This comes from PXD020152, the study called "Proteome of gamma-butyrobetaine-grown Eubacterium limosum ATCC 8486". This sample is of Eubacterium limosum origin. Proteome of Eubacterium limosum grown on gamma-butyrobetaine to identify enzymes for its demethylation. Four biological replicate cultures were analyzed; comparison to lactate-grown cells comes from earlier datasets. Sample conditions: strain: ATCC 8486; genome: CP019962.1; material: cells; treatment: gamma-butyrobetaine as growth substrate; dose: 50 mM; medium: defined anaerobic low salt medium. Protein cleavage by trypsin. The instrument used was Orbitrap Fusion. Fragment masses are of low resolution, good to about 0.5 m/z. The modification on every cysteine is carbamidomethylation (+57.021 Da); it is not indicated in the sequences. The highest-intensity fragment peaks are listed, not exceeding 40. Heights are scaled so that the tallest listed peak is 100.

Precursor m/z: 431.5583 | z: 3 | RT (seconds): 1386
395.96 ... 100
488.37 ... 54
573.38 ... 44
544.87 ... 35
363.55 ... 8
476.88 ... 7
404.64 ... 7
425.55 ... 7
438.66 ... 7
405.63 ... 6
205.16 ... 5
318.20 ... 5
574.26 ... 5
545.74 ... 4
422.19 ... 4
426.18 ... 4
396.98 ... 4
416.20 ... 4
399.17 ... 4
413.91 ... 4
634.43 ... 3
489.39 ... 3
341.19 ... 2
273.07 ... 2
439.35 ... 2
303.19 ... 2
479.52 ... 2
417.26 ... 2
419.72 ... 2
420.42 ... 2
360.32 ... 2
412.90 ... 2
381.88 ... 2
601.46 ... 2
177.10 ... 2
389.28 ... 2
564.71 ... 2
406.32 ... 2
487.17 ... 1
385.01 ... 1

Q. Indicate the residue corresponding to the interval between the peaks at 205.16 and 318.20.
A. With a residue mass of 113.08, leucine or isoleucine (L/I) matches the gap of 113.04.

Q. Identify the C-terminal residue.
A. The residue is arginine (R).

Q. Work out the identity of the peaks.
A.
205.16: b2
303.19: y2
318.20: b3
363.55: y9^3
438.66: y7^2
488.37: y8^2
544.87: y9^2
573.38: y10^2

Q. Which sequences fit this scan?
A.
  FGIVNTNDEKR	99%

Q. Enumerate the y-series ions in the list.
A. y2, y7, y8, y9 and y10.